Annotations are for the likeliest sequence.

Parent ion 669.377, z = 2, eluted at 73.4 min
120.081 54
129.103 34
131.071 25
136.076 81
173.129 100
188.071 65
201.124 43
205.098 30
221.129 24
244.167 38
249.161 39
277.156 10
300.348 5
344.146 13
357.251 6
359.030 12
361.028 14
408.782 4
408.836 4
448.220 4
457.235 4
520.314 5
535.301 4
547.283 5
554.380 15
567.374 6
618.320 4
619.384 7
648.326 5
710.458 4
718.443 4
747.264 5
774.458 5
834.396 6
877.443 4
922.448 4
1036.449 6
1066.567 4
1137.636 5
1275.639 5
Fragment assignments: y2 at 244.167, y3 at 357.251, y4 at 520.314, y5 at 619.384, y10 at 1137.636, b2 at 201.124, y1-H2O at 129.103, a2 at 173.129, internal YI-CO at 249.161, internal YI at 277.156, internal NSFV at 448.220, imm F at 120.081, imm Y at 136.076
Top hit: SIANSFVVYIPK
Chance of being right: 99%
Runners-up: none found
Modifications: none
Source protein: RING-type E3 ubiquitin transferase (PF3D7_1233600, Q8I586)
Protein positions: 2472-2483

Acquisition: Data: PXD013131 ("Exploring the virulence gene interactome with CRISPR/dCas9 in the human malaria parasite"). The analysed material came from Plasmodium falciparum 3D7. The sample: strain: 3D7. The proteins were cleaved with trypsin. Fragment spectra were generated by HCD and measured on Q Exactive HF-X.